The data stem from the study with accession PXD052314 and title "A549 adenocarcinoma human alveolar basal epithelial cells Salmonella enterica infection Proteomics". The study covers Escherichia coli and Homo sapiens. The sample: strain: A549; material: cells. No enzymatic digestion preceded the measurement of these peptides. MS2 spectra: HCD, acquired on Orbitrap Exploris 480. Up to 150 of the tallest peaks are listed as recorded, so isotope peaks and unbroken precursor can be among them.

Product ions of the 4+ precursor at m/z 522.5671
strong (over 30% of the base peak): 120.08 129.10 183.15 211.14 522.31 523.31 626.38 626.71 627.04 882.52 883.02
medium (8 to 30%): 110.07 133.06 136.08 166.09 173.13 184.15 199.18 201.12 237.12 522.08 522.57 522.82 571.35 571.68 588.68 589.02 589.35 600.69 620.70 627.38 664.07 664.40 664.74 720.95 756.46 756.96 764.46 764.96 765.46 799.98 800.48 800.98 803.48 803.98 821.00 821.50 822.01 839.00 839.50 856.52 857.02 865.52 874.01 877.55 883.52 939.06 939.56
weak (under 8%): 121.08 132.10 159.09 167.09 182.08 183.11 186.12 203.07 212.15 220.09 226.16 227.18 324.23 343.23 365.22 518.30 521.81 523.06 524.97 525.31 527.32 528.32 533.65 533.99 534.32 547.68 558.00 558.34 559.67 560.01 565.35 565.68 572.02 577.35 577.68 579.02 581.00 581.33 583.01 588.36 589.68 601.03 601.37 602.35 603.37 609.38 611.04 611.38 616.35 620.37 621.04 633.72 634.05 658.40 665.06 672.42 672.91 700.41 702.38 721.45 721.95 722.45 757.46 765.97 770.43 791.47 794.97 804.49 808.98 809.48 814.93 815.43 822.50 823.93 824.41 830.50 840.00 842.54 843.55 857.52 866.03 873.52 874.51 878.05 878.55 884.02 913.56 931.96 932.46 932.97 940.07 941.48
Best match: PLLSAYVGRLSARPKLKAF
How sure: 0.99
Modifications: none | Calculated monoisotopic mass: 2086.2415 Da | Precursor error: -1.1 ppm | Organism: Homo sapiens | Observed mass: 2086.239 Da | Order taken from the database: Y6-V7, G8-L16
What each peak is: 120.08 (immonium F), 121.08 (immonium F iso1), 136.08 (immonium Y), 166.09 (y1+), 167.09 (y1+ iso1), 173.13 (int(LS-CO)), 183.11 (y3++), 183.15 (a2+), 184.15 (a2+ iso1), 199.18 (int(LL-CO)), 201.12 (int(LS)), 211.14 (b2+), 212.15 (b2+ iso1), 226.16 (int(PK)), 227.18 (int(LL)), 237.12 (y2+), 324.23 (b3+), 365.22 (y3+), 522.57 (parent++++), 522.82 (parent++++ iso1), 559.67 (y15+++), 560.01 (y15+++ iso1), 588.68 (y16+++), 589.02 (y16+++ iso1), 589.35 (y16+++ iso2), 589.68 (y16+++ iso3), 626.38 (y17+++), 626.71 (y17+++ iso1), 627.04 (y17+++ iso2), 627.38 (y17+++ iso3), 664.07 (y18+++), 664.40 (y18+++ iso1), 664.74 (y18+++ iso2), 672.42 (y12++), 794.97 (y14-NH3++), 803.48 (y14++), 803.98 (y14++ iso1), 804.49 (y14++ iso2), 830.50 (y15-NH3++), 839.00 (y15++), 839.50 (y15++ iso1), 873.52 (y16-H2O++), 874.01 (y16-NH3++), 874.51 (y16-NH3++ iso1), 882.52 (y16++), 883.02 (y16++ iso1), 883.52 (y16++ iso2), 884.02 (y16++ iso3), 913.56 (y8-NH3+), 939.06 (y17++), 939.56 (y17++ iso1), 940.07 (y17++ iso2)